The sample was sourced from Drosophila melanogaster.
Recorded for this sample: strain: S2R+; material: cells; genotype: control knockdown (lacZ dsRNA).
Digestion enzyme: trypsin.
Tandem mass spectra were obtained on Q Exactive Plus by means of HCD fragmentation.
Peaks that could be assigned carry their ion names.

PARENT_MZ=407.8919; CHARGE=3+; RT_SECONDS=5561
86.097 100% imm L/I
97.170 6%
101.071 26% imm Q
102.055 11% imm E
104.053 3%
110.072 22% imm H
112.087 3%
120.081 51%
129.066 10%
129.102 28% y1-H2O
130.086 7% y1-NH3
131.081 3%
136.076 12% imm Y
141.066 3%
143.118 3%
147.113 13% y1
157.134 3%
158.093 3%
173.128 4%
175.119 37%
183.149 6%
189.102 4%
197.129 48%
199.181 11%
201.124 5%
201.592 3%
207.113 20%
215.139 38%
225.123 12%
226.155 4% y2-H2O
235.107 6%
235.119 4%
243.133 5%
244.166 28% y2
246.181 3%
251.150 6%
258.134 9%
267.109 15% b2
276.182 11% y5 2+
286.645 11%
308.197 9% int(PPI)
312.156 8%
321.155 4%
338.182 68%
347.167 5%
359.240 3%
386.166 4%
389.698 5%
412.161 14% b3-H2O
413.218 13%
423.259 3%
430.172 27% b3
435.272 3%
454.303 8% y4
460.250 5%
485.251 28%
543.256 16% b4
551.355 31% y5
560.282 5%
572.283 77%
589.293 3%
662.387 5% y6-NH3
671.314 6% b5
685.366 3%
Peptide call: HEYIQPPIPK (confidence 99%)
Mods: none | Chemical formula: C58H88N14O15 | Calculated mass: 1220.6554 Da | Error: -1.2 ppm | Share of listed intensity explained: 41% | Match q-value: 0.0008 | Precursor neutral mass: 1220.654 Da | Order not fixed by the main ion series: H1-E2, P7-I8